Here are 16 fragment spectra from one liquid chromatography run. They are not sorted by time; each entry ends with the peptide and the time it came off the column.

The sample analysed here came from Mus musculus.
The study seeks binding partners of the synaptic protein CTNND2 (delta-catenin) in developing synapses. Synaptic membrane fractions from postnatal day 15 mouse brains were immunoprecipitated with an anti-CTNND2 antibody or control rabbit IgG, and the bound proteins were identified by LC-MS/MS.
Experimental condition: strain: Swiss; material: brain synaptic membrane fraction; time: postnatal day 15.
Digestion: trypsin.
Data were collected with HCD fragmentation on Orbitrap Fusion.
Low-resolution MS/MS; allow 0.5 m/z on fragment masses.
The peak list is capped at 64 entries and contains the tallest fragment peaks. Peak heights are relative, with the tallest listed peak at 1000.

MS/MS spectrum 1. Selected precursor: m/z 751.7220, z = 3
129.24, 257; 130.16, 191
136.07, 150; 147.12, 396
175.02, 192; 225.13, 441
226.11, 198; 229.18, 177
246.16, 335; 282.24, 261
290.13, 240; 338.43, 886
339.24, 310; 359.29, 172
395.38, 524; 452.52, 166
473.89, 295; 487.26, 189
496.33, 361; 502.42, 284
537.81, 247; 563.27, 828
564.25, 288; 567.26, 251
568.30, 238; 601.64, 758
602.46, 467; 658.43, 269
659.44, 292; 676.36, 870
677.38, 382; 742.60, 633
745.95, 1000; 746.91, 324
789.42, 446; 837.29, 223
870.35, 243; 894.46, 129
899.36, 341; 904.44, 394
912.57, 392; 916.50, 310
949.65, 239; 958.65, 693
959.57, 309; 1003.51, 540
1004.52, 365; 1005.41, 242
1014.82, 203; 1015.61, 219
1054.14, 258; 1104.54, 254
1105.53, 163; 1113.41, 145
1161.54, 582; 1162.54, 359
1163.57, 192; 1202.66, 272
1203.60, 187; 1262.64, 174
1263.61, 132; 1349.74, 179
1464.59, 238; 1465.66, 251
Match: HSLPQLLDSTGTSQEYHIVK
Est. probability: 0.99
Annotated peaks: 136.07 [Y immonium], 147.12 [y1], 225.13 [b2], 229.18 [y2-17], 246.16 [y2], 282.24 [b5^2], 359.29 [y3], 395.38 [b7^2], 496.33 [y4], 502.42 [y8^2], 537.81 [b10-18^2], 563.27 [b5], 564.25 [b5 isotope], 658.43 [b6-18], 659.44 [y5], 676.36 [b6], 677.38 [b6 isotope], 745.95 [precursor-18^3], 789.42 [b7 or y14^2], 870.35 [b16-18^2], 904.44 [b8], 916.50 [y7], 949.65 [y17-18^2], 958.65 [y17^2], 1003.51 [y8], 1054.14 [b19^2], 1104.54 [y9], 1105.53 [y9 isotope], 1161.54 [y10], 1162.54 [y10 isotope], 1262.64 [y11], 1263.61 [y11 isotope], 1349.74 [y12], 1464.59 [y13], 1465.66 [b14]
RT (min): 52.1

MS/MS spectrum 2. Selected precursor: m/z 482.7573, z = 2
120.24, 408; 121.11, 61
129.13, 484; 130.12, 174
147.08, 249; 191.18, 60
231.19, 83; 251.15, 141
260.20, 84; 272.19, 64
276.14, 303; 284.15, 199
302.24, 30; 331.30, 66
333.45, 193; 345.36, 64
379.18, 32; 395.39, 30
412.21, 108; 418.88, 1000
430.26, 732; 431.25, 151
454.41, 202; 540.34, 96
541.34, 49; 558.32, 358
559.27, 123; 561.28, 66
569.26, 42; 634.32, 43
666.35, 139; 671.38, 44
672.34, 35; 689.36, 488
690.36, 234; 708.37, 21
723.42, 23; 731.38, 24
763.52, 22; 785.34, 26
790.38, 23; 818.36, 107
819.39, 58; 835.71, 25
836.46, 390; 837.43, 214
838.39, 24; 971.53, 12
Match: GAFMKPWK
Est. probability: 0.99
Annotated peaks: 120.24 [F immonium], 129.13 [b2 or y1-18], 147.08 [y1], 276.14 [b3], 345.36 [y5^2], 379.18 [a4], 412.21 [y3-18], 418.88 [y6^2], 430.26 [y3], 431.25 [y3 isotope], 454.41 [y7^2], 540.34 [y4-18], 558.32 [y4], 559.27 [y4 isotope], 671.38 [y5-18], 689.36 [y5], 690.36 [y5 isotope], 790.38 [a7], 818.36 [b7], 836.46 [y6], 837.43 [y6 isotope]
RT (min): 30.1

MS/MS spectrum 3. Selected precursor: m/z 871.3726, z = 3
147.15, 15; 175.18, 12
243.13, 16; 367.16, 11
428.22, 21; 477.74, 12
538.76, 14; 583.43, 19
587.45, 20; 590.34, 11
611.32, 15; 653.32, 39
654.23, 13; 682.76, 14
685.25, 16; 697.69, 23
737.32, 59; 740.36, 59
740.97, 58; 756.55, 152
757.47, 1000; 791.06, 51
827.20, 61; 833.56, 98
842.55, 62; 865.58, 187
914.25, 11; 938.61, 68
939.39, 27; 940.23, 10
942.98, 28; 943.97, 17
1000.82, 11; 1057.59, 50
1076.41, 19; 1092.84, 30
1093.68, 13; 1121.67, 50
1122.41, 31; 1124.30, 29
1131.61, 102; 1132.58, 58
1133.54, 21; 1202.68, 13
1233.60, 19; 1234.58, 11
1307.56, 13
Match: [+42.0106]-AEQGAGGDGHRGGDGATHSDPASDGYK
Est. probability: 0.99
Annotated peaks: 428.22 [b4], 653.32 [y13^2], 737.32 [y7], 757.47 [a9], 791.06 [y25^3], 833.56 [y26^3], 865.58 [precursor-18^3], 938.61 [b20^2], 942.98 [y19^2], 1092.84 [y23^2], 1121.67 [y24^2], 1307.56 [b14]
RT (min): 18.9

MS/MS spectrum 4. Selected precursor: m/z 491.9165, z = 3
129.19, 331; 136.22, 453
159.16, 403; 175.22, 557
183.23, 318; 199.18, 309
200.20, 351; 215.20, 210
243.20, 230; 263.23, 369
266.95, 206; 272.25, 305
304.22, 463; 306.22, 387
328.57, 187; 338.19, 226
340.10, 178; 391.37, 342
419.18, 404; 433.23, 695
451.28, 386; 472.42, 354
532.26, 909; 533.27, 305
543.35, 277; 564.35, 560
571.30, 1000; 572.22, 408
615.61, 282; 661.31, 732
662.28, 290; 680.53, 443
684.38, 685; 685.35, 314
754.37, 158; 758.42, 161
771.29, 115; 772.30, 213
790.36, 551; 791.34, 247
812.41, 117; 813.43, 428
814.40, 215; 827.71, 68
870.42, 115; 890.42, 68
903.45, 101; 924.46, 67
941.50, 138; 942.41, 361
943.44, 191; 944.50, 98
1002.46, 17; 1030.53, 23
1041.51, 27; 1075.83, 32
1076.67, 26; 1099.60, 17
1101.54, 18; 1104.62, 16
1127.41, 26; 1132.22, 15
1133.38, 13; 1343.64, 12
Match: ERWVLEEVEER
Est. probability: 0.98
Annotated peaks: 159.16 [W immonium], 175.22 [y1], 266.95 [y4^2], 304.22 [y2], 433.23 [y3], 532.26 [y4], 533.27 [y4 isotope], 543.35 [a4], 571.30 [b4], 572.22 [b4 isotope], 661.31 [y5], 662.28 [y5 isotope], 684.38 [b5], 685.35 [b5 isotope], 772.30 [y6-18], 790.36 [y6], 791.34 [y6 isotope], 813.43 [b6], 814.40 [b6 isotope], 903.45 [y7], 924.46 [b7-18], 942.41 [b7], 943.44 [b7 isotope], 1002.46 [y8], 1041.51 [b8]
RT (min): 48.9

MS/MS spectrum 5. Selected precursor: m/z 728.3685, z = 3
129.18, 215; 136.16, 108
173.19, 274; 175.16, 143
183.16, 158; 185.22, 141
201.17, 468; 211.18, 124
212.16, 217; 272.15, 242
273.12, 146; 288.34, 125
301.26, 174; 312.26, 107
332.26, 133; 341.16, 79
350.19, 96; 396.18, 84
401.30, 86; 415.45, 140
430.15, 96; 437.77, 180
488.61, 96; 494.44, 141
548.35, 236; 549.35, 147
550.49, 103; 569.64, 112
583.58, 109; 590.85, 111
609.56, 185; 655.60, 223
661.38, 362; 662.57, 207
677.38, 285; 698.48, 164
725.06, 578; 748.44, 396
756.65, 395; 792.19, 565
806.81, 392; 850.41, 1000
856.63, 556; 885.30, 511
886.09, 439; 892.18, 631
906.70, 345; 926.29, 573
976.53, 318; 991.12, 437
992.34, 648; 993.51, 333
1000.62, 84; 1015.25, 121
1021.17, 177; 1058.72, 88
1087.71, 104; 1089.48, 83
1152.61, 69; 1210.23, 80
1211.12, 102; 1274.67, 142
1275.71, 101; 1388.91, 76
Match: AEAEAEATTPIELISRGPDGR
Est. probability: 0.99
Annotated peaks: 173.19 [a2], 175.16 [y1], 183.16 [b2-18], 201.17 [b2], 272.15 [b3], 301.26 [b6^2], 401.30 [b4], 655.60 [y12^2], 756.65 [y14^2], 792.19 [y15^2], 856.63 [y16^2], 892.18 [y17^2], 976.53 [b19^2], 992.34 [y19^2]
RT (min): 62.5

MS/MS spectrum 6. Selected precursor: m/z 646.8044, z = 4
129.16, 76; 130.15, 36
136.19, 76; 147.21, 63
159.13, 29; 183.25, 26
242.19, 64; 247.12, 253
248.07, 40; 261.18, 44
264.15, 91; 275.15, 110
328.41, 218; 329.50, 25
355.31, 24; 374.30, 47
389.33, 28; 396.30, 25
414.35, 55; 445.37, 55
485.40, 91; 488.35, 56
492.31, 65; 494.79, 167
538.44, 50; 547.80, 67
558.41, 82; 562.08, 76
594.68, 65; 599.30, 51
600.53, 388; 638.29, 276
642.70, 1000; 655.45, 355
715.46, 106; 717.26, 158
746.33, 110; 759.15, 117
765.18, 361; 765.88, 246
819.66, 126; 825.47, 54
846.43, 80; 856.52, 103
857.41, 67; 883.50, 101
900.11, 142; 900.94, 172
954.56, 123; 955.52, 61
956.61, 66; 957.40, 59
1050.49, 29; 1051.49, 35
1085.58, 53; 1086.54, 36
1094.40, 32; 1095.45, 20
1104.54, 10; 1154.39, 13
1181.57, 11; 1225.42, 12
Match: QYGSNEGHFNNGGHMADIPLANLK
Est. probability: 0.99
Annotated peaks: 129.16 [y1-18], 136.19 [Y immonium], 147.21 [y1], 242.19 [y2-18], 264.15 [a2], 275.15 [b2-17], 328.41 [y6^2], 374.30 [y3], 445.37 [y4], 558.41 [y5], 642.70 [precursor-18^4], 655.45 [y6], 717.26 [y20^3 or y14-18^2], 746.33 [y21^3], 759.15 [y22-18^3], 765.18 [y22^3], 819.66 [y23^3], 856.52 [y16^2], 883.50 [y8], 900.11 [b17-18^2], 954.56 [y9], 955.52 [y9 isotope], 1085.58 [y10], 1086.54 [y10 isotope]
RT (min): 49.2

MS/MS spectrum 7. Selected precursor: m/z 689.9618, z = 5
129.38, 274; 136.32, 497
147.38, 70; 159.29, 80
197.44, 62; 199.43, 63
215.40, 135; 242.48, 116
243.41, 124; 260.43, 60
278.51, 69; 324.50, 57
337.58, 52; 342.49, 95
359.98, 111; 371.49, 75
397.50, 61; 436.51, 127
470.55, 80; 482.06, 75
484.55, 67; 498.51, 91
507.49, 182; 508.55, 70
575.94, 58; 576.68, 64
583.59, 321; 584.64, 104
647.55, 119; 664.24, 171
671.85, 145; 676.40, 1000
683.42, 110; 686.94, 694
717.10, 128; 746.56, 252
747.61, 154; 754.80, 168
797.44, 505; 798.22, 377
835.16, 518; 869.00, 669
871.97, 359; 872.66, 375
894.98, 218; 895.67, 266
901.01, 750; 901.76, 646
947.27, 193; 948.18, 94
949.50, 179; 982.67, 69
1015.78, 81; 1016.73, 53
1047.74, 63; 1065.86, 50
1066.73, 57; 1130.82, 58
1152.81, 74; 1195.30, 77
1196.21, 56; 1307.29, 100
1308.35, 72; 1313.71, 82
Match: LKEIVYPTIEETHWLSNLESTHWLEHIK
Est. probability: 0.99
Annotated peaks: 136.32 [Y immonium], 159.29 [W immonium], 199.43 [y3^2], 260.43 [y2], 397.50 [y3], 482.06 [y7^2], 484.55 [b4], 575.94 [y9^2], 583.59 [b5], 584.64 [b5 isotope], 647.55 [b16^3], 746.56 [b6], 747.61 [b6 isotope], 797.44 [y19^3 or y13^2], 835.16 [y20^3], 901.01 [y22^3], 947.27 [y15^2], 1015.78 [y16^2], 1130.82 [y18^2], 1195.30 [y19^2]
RT (min): 81.0

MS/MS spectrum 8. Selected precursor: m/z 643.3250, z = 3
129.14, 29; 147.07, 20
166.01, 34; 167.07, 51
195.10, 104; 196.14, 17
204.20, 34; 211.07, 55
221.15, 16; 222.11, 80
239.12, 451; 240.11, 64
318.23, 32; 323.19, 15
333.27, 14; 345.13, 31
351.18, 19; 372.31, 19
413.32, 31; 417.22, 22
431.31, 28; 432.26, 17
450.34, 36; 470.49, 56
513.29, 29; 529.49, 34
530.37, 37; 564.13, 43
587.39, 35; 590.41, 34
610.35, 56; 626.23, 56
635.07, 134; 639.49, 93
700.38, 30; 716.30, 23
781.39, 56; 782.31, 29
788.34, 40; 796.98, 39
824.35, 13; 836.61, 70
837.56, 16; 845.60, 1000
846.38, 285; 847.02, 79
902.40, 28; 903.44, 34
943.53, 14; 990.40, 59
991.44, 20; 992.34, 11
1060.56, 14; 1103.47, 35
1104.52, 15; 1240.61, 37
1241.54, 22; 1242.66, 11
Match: THPGPVVHLSDSPRDEGK
Est. probability: 0.99
Annotated peaks: 129.14 [y1-18], 147.07 [y1], 167.07 [y3^2], 204.20 [y2], 211.07 [a2], 222.11 [b2-17], 239.12 [b2], 413.32 [b8^2], 513.29 [b10^2], 788.34 [y7], 796.98 [y15^2], 845.60 [y16^2], 903.44 [y8], 990.40 [y9], 991.44 [y9 isotope], 1103.47 [y10], 1104.52 [y10 isotope], 1240.61 [y11], 1241.54 [y11 isotope]
RT (min): 21.8

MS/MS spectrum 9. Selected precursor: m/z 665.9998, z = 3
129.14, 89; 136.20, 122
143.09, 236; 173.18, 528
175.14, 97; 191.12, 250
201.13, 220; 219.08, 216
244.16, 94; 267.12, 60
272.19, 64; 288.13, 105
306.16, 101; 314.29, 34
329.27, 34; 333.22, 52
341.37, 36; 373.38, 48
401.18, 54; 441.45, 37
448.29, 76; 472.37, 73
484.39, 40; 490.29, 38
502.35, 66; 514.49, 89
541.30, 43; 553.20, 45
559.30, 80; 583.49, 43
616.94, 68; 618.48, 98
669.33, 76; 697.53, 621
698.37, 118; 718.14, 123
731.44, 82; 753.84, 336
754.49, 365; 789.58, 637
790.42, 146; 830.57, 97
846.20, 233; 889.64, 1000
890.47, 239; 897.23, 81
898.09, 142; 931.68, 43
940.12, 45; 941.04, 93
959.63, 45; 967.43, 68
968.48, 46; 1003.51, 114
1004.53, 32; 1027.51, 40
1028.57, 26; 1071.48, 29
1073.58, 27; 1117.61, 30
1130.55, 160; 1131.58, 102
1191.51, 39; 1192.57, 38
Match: SMSLALGTMTEEETARLR
Est. probability: 0.99
Annotated peaks: 175.14 [y1], 191.12 [a2], 219.08 [b2], 288.13 [y2 or b3-18], 306.16 [b3], 373.38 [y6^2], 401.18 [b4-18], 490.29 [b5], 502.35 [y8^2], 618.48 [y10^2], 669.33 [y11^2], 697.53 [y12^2], 753.84 [y13^2], 789.58 [y14^2], 846.20 [y15^2 or b16-18^2], 889.64 [y16^2], 1003.51 [y8], 1004.53 [y8 isotope]
RT (min): 62.8

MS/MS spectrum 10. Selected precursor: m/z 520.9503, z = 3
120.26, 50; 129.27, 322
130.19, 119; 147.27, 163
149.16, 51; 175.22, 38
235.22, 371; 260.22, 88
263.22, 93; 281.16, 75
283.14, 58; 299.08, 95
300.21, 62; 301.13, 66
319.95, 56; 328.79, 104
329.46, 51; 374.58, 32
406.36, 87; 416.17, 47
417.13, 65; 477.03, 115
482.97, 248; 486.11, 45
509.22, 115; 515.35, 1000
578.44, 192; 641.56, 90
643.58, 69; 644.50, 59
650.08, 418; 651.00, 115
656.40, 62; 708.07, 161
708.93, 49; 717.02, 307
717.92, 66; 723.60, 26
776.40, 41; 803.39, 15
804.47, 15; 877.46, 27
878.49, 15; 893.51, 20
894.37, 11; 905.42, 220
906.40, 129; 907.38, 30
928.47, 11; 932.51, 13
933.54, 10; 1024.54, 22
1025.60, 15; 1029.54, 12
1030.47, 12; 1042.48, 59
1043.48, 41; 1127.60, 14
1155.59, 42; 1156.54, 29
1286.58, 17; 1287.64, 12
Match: DFLRPFEHIMKK
Est. probability: 0.99
Annotated peaks: 120.26 [F immonium], 129.27 [y1-18], 147.27 [y1], 235.22 [a2], 260.22 [y4^2], 263.22 [b2], 328.79 [y5^2], 406.36 [y3], 477.03 [y11-18^3 or y11-17^3], 482.97 [y11^3], 578.44 [b9^2], 650.08 [y10^2], 656.40 [y5], 708.07 [b11^2], 723.60 [y11^2], 776.40 [b6], 905.42 [b7], 906.40 [b7 isotope], 932.51 [y7], 1024.54 [b8-18], 1042.48 [b8], 1043.48 [b8 isotope], 1155.59 [b9], 1156.54 [b9 isotope]
RT (min): 49.4

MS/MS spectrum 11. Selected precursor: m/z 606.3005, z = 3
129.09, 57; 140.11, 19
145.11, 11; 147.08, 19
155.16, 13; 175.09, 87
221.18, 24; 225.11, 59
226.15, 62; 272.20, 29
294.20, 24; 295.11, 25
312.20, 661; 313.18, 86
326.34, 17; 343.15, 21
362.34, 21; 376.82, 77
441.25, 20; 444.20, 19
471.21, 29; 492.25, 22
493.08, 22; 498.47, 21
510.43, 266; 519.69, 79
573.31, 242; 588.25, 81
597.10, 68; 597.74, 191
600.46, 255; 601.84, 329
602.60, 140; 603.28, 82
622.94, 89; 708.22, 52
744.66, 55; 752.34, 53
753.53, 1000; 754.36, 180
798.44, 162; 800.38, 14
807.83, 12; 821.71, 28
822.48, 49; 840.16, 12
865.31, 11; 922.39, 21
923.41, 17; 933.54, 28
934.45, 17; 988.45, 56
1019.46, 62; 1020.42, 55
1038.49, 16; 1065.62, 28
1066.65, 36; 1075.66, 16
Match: ARDTEPKPGLHGMDHR
Est. probability: 0.99
Annotated peaks: 175.09 [y1], 294.20 [y2-18], 295.11 [y2-17], 312.20 [y2], 343.15 [b3], 376.82 [y6^2], 444.20 [b4], 510.43 [y9^2], 573.31 [b5], 600.46 [precursor-18^3], 601.84 [b11^2], 622.94 [y11^2], 752.34 [y6], 753.53 [b14^2], 798.44 [b7], 922.39 [y8], 1019.46 [y9], 1065.62 [b10]
RT (min): 17.2

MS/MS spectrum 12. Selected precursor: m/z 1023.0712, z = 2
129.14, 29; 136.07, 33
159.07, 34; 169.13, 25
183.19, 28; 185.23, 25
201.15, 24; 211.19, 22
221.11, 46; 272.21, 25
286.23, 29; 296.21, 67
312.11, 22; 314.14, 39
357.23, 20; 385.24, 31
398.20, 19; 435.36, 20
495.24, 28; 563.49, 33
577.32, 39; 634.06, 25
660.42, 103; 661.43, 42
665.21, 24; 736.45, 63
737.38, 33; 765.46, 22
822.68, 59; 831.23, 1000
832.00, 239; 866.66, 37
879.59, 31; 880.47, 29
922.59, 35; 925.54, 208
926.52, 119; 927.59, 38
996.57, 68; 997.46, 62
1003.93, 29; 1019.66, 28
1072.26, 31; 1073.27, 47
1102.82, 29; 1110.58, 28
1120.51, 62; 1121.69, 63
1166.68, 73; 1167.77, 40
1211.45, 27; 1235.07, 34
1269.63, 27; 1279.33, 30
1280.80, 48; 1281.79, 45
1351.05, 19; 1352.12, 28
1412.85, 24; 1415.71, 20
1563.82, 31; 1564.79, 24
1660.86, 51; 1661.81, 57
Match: VTLAPPWNGLAPPAPPPPPR
Est. probability: 0.99
Annotated peaks: 159.07 [W immonium], 183.19 [b2-18], 201.15 [b2], 272.21 [y2], 286.23 [a3], 296.21 [b3-18], 314.14 [b3], 357.23 [a4], 385.24 [b4], 563.49 [y5], 660.42 [y6], 661.43 [y6 isotope], 765.46 [b7], 831.23 [y16^2], 866.66 [y17^2], 879.59 [b8], 925.54 [y9], 926.52 [y9 isotope], 996.57 [y10], 1120.51 [b11], 1166.68 [y12], 1167.77 [y12 isotope], 1280.80 [y13], 1281.79 [y13 isotope], 1563.82 [y15], 1564.79 [y15 isotope], 1660.86 [y16], 1661.81 [y16 isotope]
RT (min): 86.5

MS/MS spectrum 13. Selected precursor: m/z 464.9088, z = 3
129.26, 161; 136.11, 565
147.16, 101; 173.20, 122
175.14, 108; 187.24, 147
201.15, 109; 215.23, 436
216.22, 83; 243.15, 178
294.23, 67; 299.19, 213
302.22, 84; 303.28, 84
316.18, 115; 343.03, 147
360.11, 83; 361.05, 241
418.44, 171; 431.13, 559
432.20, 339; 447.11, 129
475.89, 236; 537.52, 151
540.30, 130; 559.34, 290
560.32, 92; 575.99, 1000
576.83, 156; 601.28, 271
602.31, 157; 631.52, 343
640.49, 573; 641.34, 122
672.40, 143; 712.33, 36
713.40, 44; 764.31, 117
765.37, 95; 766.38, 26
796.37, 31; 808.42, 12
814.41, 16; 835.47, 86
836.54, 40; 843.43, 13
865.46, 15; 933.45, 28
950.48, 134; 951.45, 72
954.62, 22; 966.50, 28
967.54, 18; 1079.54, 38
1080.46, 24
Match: LEAEDYLKQQR
Est. probability: 0.99
Annotated peaks: 136.11 [Y immonium], 175.14 [y1], 215.23 [a2], 243.15 [b2], 303.28 [y2], 361.05 [b6^2], 418.44 [y6^2], 431.13 [y3], 475.89 [y7^2], 540.30 [y8^2], 559.34 [y4], 560.32 [y4 isotope], 575.99 [y9^2], 601.28 [b10-17^2 or b10-18^2], 631.52 [y10-18^2], 640.49 [y10^2], 672.40 [y5], 835.47 [y6], 836.54 [y6 isotope], 933.45 [y7-17], 950.48 [y7], 951.45 [y7 isotope], 1079.54 [y8], 1080.46 [y8 isotope]
RT (min): 34.5

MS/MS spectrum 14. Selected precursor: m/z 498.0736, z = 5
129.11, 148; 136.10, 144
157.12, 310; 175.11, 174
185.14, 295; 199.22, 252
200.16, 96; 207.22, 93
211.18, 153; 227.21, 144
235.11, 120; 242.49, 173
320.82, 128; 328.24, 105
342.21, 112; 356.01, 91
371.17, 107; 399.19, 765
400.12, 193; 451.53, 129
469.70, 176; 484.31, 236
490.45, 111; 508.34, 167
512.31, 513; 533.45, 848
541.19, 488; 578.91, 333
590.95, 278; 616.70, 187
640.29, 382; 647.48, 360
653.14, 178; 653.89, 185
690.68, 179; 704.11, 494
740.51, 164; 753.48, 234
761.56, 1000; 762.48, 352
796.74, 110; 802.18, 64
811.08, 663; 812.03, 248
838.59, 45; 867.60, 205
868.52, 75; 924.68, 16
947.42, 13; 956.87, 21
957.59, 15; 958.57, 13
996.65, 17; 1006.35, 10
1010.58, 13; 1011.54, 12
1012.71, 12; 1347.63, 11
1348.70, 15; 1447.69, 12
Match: RQGGIQLLVDLLDHRMTEVHR
Est. probability: 0.99
Annotated peaks: 129.11 [a1], 157.12 [y1-18], 175.11 [y1], 320.82 [b6^2], 342.21 [b3], 371.17 [a4], 399.19 [b4], 400.12 [b4 isotope], 469.70 [y11^3], 484.31 [a5], 508.34 [y12^3], 512.31 [b5], 533.45 [y8^2], 541.19 [b10^2 or y13^3], 578.91 [y14^3], 590.95 [y9^2], 640.29 [b6], 647.48 [y10^2], 653.89 [b12^2], 704.11 [y11^2], 753.48 [b7], 761.56 [y12^2], 802.18 [y13-18^2], 811.08 [y13^2], 838.59 [a8], 867.60 [y14^2]
RT (min): 69.9

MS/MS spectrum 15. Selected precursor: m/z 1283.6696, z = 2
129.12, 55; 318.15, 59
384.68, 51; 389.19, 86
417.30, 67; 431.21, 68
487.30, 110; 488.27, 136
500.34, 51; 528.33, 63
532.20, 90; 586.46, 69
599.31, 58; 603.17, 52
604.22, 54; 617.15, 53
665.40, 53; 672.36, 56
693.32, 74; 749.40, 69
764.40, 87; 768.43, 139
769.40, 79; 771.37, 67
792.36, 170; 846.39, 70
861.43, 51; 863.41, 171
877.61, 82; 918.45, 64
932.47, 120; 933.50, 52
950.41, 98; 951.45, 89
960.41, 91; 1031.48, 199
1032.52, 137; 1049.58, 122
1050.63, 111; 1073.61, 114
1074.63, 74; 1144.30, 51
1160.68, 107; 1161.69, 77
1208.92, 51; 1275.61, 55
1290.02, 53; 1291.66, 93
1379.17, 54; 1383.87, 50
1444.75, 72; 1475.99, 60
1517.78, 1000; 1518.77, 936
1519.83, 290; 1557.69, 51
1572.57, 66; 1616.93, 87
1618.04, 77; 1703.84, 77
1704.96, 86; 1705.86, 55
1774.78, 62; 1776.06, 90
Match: FLDGPYVASVPEMSPVGAYVLQVK
Est. probability: 0.99
Annotated peaks: 129.12 [y1-18], 487.30 [y4], 586.46 [y5], 665.40 [a6], 693.32 [b6], 749.40 [y6], 764.40 [a7], 792.36 [b7], 846.39 [b8-17], 863.41 [b8], 877.61 [y8], 932.47 [b9-18], 933.50 [b9-18 isotope], 950.41 [b9], 1031.48 [b10-18], 1032.52 [b10-18 isotope], 1049.58 [b10], 1073.61 [y10], 1074.63 [y10 isotope], 1160.68 [y11], 1161.69 [y11 isotope], 1275.61 [b12], 1291.66 [y12], 1517.78 [y14], 1518.77 [y14 isotope], 1616.93 [y15], 1618.04 [y15 isotope], 1703.84 [y16], 1704.96 [y16 isotope], 1774.78 [y17]
RT (min): 106.3

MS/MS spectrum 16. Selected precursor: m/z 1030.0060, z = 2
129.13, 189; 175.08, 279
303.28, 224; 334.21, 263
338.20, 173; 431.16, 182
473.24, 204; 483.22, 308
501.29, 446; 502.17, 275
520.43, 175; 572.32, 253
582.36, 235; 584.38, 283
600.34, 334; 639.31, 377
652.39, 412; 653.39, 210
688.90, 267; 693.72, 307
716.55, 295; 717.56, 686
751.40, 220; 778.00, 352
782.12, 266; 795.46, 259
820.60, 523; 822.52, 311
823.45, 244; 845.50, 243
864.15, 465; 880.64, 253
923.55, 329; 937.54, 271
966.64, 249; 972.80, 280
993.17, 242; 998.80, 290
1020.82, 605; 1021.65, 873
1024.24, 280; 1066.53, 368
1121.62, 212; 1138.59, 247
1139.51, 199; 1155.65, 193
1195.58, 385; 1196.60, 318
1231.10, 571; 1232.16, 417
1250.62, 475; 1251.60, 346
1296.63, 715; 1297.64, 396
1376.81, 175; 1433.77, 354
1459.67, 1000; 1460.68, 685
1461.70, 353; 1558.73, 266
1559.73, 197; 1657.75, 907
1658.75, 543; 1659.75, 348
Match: GGVSAEVYTEEDAVSYVRK
Est. probability: 0.99
Annotated peaks: 129.13 [y1-18], 303.28 [y2], 473.24 [a6], 483.22 [b6-18], 501.29 [b6], 572.32 [a7], 582.36 [b7-18], 600.34 [b7], 652.39 [y5], 653.39 [y5 isotope], 751.40 [y6], 822.52 [y7], 923.55 [y16^2], 937.54 [y8], 1020.82 [precursor-18^2], 1066.53 [y9], 1195.58 [y10], 1196.60 [y10 isotope], 1296.63 [y11], 1297.64 [y11 isotope], 1459.67 [y12], 1460.68 [y12 isotope], 1558.73 [y13], 1559.73 [y13 isotope], 1657.75 [b16], 1658.75 [b16 isotope]
RT (min): 50.4